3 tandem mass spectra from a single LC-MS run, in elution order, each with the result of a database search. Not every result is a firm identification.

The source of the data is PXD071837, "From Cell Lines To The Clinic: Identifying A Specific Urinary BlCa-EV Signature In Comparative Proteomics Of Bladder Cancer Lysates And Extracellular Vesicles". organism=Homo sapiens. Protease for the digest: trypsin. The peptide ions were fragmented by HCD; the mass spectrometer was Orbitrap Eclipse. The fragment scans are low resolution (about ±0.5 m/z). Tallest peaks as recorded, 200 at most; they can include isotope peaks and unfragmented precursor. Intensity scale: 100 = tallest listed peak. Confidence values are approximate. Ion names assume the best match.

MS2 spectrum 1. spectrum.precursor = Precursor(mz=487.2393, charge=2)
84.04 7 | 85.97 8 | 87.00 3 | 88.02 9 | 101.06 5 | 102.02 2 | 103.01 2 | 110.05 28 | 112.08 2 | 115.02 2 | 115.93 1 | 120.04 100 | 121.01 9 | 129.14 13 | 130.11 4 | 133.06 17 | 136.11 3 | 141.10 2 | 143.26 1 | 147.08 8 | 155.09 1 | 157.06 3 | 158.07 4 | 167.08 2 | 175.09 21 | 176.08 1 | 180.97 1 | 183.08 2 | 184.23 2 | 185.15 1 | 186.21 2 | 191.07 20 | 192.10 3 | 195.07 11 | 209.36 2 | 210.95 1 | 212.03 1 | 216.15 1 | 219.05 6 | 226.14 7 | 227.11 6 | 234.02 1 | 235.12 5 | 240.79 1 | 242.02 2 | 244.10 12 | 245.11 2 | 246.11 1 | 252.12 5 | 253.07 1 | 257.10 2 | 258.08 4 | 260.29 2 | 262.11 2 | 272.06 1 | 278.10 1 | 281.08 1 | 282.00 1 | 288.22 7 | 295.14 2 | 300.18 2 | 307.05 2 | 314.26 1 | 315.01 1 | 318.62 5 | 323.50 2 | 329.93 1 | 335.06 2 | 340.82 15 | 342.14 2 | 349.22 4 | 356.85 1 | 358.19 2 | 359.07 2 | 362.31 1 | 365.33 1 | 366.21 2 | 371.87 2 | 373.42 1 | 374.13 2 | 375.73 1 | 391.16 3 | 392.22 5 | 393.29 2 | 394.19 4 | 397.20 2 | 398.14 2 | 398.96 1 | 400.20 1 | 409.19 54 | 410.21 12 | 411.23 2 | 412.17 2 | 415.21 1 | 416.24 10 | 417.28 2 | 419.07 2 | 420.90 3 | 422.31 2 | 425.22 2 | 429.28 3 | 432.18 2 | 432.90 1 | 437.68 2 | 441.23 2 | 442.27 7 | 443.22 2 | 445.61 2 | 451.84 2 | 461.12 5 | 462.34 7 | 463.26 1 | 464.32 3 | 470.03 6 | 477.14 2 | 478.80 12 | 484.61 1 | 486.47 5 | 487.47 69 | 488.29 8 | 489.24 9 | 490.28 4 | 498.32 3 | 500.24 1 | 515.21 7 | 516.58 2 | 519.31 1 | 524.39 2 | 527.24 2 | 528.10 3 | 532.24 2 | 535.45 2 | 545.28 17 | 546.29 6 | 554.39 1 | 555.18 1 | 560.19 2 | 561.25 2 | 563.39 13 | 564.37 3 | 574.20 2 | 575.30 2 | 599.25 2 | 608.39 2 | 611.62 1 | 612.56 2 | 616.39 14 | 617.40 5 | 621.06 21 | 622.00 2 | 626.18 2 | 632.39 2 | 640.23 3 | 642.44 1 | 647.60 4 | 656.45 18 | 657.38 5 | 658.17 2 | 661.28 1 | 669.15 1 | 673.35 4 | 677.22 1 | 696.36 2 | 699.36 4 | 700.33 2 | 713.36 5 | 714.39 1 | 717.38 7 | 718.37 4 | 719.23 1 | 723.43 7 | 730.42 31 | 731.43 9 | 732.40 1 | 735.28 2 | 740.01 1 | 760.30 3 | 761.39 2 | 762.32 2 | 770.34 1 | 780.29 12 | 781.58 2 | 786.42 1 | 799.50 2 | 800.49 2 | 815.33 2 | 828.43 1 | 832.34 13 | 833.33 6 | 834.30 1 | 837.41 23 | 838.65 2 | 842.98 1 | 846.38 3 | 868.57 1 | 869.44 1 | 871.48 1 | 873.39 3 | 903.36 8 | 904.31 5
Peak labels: 175.09: y1 +R, 288.22: y2 +I, 416.24: y3 +Q, 545.28: y4 +E, 616.39: y5 +A, 730.42: y6 +N, 244.10: b2 +DQ, 358.19: b3 +N, 157.06: y1-H2O, 158.07: y1-NH3, 713.36: y6-NH3, 226.14: b2-H2O, 412.17: b4-NH3, 88.02: a1, 85.97: Imm-L/I, 417.28: y3 M+1, 546.29: y4 M+1, 617.40: y5 M+1, 714.39: y6-NH3 M+1, 731.43: y6 M+1
Call: DQNAEQIR (0.95)
Mods: none | Calculated monoisotopic mass: 972.4625 Da | Intensity explained: 17% | Residues the ladder does not order: D1-Q2

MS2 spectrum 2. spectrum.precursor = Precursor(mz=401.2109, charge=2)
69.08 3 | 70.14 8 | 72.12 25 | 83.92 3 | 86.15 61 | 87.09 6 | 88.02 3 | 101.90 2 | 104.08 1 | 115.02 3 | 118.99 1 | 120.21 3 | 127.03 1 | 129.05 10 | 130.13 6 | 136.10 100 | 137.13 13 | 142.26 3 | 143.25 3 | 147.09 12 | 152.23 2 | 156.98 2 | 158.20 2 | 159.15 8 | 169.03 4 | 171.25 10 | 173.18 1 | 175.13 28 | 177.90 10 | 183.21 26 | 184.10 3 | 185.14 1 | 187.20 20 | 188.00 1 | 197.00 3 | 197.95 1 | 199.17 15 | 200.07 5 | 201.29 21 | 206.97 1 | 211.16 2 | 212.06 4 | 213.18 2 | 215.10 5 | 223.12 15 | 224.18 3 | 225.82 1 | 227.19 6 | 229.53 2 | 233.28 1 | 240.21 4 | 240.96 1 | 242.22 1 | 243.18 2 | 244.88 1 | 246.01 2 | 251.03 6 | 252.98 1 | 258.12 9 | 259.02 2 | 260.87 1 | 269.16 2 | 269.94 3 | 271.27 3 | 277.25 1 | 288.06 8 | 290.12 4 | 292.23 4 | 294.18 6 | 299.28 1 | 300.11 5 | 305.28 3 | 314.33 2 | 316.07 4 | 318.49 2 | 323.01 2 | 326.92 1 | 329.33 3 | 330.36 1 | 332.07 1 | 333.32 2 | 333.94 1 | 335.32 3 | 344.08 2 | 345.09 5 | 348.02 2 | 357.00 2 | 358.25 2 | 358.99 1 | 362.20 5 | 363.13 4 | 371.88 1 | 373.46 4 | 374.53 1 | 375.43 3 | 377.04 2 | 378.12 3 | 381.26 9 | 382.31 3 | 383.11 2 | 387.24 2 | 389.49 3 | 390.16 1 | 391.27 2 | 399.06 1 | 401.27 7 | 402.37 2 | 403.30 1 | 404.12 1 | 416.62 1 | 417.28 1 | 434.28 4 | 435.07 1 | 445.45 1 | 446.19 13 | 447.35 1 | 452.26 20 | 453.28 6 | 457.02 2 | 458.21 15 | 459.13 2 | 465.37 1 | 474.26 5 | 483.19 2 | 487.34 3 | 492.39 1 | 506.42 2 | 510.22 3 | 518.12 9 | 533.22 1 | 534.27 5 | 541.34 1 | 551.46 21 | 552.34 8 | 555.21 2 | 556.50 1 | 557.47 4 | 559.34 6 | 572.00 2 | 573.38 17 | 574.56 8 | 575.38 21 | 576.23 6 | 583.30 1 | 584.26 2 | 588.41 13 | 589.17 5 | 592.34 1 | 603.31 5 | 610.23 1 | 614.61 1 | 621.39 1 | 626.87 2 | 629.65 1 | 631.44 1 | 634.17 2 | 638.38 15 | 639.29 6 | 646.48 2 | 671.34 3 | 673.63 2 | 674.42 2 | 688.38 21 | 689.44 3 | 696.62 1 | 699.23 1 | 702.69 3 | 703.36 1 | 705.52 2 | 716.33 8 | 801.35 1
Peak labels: 147.09: y1 +K, 294.18: y2 +F, 381.26: y3 +S, 452.26: y4 +A, 551.46: y5 +V, 638.38: y6 +S, 251.03: b2 +YS, 129.05: y1-H2O, 434.28: y4-H2O, 534.27: y5-NH3, 223.12: a2, 72.12: Imm-V, 382.31: y3 M+1, 453.28: y4 M+1, 552.34: y5 M+1, 639.29: y6 M+1
Call: YSVASFK (0.95)
Mods: none | Calculated monoisotopic mass: 800.4069 Da | Intensity explained: 18% | Residues the ladder does not order: none

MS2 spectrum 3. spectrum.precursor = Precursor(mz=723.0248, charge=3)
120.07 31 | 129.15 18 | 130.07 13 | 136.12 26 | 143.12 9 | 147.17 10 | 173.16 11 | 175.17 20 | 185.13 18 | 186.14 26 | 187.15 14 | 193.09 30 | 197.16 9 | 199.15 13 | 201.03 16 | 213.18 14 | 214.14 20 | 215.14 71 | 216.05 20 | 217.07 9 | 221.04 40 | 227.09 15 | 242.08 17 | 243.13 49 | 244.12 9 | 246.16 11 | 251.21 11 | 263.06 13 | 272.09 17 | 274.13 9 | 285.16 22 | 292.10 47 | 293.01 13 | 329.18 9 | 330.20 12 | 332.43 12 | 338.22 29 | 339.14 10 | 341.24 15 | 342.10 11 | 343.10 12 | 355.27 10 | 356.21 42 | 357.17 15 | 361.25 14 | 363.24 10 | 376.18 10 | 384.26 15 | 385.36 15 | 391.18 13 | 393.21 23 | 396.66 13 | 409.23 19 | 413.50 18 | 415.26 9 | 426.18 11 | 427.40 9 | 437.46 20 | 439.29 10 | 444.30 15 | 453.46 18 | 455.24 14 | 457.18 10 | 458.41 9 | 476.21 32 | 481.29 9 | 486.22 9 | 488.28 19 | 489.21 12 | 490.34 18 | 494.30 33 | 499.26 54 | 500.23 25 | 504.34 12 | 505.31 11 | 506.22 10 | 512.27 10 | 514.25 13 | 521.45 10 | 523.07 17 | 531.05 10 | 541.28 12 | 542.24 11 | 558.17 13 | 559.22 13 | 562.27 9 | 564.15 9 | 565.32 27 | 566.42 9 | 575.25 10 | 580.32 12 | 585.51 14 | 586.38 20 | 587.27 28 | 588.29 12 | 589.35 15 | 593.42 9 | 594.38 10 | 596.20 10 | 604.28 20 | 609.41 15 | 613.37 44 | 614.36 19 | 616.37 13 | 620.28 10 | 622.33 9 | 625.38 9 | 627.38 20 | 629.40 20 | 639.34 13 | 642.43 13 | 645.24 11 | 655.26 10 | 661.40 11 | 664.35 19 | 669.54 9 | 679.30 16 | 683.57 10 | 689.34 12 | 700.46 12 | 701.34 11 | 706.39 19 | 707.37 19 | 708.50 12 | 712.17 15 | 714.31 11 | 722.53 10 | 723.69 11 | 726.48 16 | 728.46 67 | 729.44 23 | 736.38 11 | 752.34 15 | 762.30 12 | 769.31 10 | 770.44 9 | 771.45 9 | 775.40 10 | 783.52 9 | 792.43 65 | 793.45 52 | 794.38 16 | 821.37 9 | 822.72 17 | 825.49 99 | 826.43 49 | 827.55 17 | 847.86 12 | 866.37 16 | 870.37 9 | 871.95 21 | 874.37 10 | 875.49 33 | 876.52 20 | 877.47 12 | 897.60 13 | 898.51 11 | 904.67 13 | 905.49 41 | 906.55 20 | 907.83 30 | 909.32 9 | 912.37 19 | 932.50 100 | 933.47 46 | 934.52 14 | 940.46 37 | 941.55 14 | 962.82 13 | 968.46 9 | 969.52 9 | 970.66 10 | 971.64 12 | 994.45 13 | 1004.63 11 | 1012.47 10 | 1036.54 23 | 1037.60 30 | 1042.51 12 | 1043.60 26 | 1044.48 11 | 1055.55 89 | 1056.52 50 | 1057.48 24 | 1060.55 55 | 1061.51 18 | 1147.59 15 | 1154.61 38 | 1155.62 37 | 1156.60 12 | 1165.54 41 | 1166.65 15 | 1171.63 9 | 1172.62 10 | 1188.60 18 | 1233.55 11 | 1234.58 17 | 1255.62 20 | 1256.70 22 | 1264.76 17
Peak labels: -
Call: no confident match